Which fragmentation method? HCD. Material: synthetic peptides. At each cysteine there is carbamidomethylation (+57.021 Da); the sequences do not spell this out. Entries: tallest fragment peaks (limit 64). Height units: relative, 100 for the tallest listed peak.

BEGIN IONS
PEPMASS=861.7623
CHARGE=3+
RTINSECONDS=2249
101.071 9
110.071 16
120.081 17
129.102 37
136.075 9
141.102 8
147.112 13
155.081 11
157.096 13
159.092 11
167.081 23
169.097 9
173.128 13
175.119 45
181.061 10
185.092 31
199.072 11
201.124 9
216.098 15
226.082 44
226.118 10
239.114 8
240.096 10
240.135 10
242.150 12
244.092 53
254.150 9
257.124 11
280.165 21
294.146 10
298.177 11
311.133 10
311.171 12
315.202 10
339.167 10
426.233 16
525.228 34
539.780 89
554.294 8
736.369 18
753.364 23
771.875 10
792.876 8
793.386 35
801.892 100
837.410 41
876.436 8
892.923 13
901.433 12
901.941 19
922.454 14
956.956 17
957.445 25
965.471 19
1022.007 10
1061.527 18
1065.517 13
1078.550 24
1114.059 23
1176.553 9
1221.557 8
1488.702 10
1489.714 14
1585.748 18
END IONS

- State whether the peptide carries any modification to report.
  The answer is no.

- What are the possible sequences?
  ENLPSIQQAPPNTDWRFSQAQR 99%

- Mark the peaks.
  175.119 -> y1, 736.369 -> y6, 539.780 -> y8++, 753.364 -> y12++, 801.892 -> y13++, 837.410 -> y14++, 901.433 -> y15++, 965.471 -> y16++, 1022.007 -> y17++, 1065.517 -> y18++, 1114.059 -> y19++, 244.092 -> b2, 1078.550 -> b10, 1176.553 -> y9-NH3, 1585.748 -> y13-NH3, 792.876 -> y13-H2O++, 793.386 -> y13-NH3++, 892.923 -> y15-NH3++, 956.956 -> y16-NH3++, 226.082 -> b2-H2O, 339.167 -> b3-H2O, 1061.527 -> b10-NH3, 1488.702 -> b14-NH3, 216.098 -> a2, 141.102 -> AP-CO internal, 157.096 -> PS-CO internal, 167.081 -> PS-H2O internal, 169.097 -> AP internal, 173.128 -> SI-CO internal, 185.092 -> PS internal, 201.124 -> SI internal, 242.150 -> IQ internal, 257.124 -> QQ internal, 280.165 -> LPS-H2O internal, 298.177 -> LPS internal, 426.233 -> PSIQ internal, 525.228 -> PPNTD internal, 554.294 -> PSIQQ internal, 101.071 -> immonium Q, 120.081 -> immonium F, 159.092 -> immonium W, 901.941 -> y15++ iso1, 1489.714 -> b14-NH3 iso1

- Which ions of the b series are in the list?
  b2 and b10.

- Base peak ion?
  Peak m/z 801.892 -> y13++: the last 13 residues (PPNTDWRFSQAQR), charge 2+.

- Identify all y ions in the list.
  y1, y6, y8, y12, y13, y14, y15, y16, y17, y18 and y19.

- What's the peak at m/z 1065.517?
  The ion observed at m/z 1065.517 is y18++. It represents the last 18 residues (SIQQAPPNTDWRFSQAQR), charge 2+.